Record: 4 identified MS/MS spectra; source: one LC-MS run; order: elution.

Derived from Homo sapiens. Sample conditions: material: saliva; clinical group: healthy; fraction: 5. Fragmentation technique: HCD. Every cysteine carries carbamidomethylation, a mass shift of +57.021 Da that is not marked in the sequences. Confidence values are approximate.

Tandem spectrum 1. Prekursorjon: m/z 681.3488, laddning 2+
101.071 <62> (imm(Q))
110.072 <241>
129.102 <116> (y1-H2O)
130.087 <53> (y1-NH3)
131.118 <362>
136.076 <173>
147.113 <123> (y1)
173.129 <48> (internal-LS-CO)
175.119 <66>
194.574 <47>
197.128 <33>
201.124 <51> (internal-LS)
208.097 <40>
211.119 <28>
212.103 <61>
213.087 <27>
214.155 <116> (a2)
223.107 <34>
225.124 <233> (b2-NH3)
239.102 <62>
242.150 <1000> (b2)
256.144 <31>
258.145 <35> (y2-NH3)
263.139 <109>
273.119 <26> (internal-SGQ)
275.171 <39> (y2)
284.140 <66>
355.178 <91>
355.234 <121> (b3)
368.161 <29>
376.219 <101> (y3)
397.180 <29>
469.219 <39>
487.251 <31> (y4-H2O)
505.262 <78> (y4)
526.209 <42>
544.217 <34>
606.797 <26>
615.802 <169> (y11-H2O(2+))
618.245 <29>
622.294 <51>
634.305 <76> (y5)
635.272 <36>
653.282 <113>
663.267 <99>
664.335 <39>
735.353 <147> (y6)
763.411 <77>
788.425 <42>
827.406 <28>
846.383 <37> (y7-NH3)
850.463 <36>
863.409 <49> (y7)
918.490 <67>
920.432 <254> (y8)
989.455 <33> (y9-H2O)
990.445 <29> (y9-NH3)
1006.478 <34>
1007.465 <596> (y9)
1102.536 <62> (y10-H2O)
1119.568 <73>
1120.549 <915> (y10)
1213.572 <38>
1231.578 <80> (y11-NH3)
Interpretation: IQLSGQTEQ(+0.98)TQK [0.99]
Molecular formula: C56H96N16O23
Precursor mass error: -0.3 ppm
Protein: Cornulin (CRNN, Q9UBG3)

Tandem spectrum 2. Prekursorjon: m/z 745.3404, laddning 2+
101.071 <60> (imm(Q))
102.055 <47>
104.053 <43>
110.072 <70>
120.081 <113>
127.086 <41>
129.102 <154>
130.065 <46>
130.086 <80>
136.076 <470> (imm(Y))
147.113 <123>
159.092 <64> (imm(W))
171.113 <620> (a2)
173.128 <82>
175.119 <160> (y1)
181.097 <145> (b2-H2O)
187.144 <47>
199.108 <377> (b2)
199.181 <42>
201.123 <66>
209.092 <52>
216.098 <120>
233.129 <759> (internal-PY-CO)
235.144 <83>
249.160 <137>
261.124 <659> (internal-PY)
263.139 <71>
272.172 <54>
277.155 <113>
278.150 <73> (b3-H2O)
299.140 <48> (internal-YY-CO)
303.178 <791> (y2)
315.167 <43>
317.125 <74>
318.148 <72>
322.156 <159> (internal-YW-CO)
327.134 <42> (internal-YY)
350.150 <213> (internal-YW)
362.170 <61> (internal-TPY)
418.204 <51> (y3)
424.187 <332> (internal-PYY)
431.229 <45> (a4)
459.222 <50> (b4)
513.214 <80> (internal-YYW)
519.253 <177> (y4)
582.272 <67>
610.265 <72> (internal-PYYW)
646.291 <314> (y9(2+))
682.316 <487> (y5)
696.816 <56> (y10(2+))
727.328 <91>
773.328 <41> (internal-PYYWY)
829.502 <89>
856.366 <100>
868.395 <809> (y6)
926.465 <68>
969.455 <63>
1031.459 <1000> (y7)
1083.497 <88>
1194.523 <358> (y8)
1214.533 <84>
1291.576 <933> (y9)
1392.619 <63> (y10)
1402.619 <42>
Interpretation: PTPYYWYTDQR [0.99]
Molecular formula: C71H92N16O20
Precursor mass error: -0.8 ppm
Protein: Asparagine--tRNA ligase, cytoplasmic (NARS1, O43776)

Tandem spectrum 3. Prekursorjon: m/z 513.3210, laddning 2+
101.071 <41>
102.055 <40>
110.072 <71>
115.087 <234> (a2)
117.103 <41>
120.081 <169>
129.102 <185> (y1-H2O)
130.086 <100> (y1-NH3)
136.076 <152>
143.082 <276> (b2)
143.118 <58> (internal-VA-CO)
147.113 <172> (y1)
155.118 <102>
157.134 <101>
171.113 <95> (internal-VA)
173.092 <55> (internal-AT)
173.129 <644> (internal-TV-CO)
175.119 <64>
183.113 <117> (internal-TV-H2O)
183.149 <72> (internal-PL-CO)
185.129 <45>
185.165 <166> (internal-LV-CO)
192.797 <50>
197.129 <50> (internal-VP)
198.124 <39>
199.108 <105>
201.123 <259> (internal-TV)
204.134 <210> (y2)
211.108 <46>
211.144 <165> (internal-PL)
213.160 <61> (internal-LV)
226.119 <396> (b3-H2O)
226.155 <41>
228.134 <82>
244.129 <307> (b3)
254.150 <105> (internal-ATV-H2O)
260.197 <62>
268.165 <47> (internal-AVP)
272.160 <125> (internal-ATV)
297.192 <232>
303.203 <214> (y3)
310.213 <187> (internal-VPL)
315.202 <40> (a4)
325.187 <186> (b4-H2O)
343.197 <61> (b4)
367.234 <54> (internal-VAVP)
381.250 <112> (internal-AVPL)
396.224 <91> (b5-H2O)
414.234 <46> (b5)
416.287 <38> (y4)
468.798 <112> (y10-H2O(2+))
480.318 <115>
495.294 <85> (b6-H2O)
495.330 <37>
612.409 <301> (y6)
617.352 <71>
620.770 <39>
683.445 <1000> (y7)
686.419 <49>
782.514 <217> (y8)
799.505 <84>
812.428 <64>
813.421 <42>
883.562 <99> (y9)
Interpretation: AATVAVPLVGK [0.99]
Molecular formula: C47H84N12O13
Precursor mass error: -0.6 ppm
Protein: Derlin-1 (DERL1, Q9BUN8)

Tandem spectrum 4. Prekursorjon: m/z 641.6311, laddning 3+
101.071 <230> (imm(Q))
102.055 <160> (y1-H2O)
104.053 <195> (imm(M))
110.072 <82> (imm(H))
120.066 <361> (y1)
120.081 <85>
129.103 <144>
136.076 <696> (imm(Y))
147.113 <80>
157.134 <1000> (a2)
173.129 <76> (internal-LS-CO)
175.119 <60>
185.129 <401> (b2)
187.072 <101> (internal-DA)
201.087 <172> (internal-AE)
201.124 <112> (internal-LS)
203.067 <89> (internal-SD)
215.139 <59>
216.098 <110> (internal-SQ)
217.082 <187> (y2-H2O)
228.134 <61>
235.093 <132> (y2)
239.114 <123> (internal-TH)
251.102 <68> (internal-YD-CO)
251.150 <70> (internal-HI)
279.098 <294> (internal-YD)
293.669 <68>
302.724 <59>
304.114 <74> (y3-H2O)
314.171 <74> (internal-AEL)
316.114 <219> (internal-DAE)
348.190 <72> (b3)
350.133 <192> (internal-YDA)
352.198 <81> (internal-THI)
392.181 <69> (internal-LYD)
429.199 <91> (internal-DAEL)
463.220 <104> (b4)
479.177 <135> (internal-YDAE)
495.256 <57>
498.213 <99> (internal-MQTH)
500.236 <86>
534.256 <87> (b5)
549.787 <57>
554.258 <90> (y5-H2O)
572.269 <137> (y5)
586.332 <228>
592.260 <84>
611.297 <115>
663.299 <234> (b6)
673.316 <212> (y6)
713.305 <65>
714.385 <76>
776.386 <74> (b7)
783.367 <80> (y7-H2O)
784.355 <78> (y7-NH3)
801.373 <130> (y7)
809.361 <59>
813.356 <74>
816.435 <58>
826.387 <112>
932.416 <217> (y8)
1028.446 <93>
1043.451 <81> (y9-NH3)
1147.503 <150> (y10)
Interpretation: ALYDAELSQMQTHISDT [0.99]
Molecular formula: C81H127N21O31S
Precursor mass error: -0.7 ppm